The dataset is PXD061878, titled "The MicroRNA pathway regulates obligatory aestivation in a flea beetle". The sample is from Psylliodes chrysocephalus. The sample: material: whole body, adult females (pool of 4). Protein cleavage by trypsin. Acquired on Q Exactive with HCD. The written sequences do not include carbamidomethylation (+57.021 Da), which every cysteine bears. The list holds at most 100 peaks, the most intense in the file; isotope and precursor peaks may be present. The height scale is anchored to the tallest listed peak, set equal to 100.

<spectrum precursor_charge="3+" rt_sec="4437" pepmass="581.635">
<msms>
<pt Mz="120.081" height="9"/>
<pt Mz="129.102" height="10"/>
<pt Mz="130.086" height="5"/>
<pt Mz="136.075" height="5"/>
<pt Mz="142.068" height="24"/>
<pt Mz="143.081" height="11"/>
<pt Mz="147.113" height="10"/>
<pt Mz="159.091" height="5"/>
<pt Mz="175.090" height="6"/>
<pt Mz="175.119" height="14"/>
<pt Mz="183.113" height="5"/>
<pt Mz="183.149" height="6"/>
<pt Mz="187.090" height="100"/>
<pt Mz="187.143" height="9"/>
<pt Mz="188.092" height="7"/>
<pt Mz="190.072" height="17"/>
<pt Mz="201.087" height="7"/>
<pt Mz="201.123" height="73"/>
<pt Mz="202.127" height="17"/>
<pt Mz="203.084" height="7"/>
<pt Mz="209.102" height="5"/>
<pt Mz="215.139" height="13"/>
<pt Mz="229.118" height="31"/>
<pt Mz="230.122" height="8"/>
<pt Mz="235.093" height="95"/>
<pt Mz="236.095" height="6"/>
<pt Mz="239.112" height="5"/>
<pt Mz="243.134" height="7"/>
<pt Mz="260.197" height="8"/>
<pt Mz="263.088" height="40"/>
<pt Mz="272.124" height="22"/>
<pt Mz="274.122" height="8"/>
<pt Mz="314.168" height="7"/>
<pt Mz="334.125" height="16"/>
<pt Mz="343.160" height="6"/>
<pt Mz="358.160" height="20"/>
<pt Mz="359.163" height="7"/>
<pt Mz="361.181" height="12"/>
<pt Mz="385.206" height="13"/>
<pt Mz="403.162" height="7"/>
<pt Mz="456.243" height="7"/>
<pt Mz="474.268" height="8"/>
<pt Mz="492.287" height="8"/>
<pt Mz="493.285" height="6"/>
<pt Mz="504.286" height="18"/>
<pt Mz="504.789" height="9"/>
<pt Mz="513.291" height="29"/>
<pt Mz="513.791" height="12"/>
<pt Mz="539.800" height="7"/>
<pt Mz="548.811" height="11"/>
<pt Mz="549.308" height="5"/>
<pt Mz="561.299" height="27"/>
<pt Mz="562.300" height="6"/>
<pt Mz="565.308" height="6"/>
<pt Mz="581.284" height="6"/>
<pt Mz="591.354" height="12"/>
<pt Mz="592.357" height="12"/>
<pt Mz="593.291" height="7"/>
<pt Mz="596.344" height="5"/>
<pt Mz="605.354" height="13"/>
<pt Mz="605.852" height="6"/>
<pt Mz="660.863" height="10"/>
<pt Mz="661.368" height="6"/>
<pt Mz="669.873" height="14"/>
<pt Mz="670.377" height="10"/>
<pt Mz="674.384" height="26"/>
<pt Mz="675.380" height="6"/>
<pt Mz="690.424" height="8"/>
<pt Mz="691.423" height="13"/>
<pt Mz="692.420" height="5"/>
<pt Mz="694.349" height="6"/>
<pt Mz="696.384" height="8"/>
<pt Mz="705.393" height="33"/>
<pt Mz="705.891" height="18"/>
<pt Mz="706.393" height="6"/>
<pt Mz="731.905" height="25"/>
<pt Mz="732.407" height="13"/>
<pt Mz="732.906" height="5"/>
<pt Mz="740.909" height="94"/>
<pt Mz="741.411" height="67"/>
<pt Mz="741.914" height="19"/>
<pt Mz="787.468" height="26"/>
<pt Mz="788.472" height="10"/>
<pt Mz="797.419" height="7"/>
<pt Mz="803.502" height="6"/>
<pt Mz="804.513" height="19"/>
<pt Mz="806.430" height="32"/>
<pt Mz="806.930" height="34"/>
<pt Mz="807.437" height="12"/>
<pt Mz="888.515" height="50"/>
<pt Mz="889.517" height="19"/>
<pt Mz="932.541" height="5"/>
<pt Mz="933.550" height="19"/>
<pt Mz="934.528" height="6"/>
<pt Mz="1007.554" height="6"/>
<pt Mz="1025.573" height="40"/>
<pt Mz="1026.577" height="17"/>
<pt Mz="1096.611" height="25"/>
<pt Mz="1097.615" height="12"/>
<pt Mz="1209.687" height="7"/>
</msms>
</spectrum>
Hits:
  MMAAELAHTLLSLGER	0.99
Mods: none; Molecular formula: C74H127N21O23S2; Bond coverage: 14 of 15; Taxon: Psylliodes chrysocephalus; Measured neutral mass: 1741.883 Da; Order taken from the database: G14-E15
Fragment annotation:
- a2+, 235.093
- y14++, 740.909
- internal LS, 201.123
- y14++ M+1, 741.411
- y8+, 888.515
- y9+, 1025.573
- b2+, 263.088
- y15++ M+1, 806.930
- y13++, 705.393
- y15++, 806.430
- y9++, 513.291
- y5+, 561.299
- y6+, 674.384
- y7+, 787.468
- y10+, 1096.611
- y14-H2O++, 731.905
- internal AAE, 272.124
- y8+ M+1, 889.517
- y14++ M+2, 741.914
- y13++ M+1, 705.891
- y9-H2O++, 504.286
- internal LS M+1, 202.127
- y9+ M+1, 1026.577
- b3+, 334.125
- y12++, 669.873
- y1+, 175.119
- internal AAEL, 385.206
- y14-H2O++ M+1, 732.407
- y11++, 605.354
- internal TL, 215.139
- y15++ M+2, 807.437
- y3+, 361.181
- y10+ M+1, 1097.615
- y9++ M+1, 513.791
- internal AA, 143.081
- y10++, 548.811
- y12-H2O++, 660.863
- y12++ M+1, 670.377
- y7+ M+1, 788.472
- internal TL-CO, 187.143
- y9-H2O++ M+1, 504.789
- internal MAA, 274.122
- y13-H2O++, 696.384
- y4+, 474.268
- y15-H2O++, 797.419
- internal EL, 243.134
- internal AE, 201.087
- internal AEL, 314.168
- y10-H2O++, 539.800
- internal MAAE, 403.162
- y11+, 1209.687
- internal MA, 203.084
- y12-H2O++ M+1, 661.368
- y5+ M+1, 562.300
- a2+ M+1, 236.095
- internal MA-CO, 175.090
- y9-H2O+, 1007.554
- y11++ M+1, 605.852
- y13++ M+2, 706.393
- internal LS-H2O, 183.113
- internal AH, 209.102
- y11-H2O++, 596.344
- internal HT, 239.112
- y14-H2O++ M+2, 732.906
- y10++ M+1, 549.308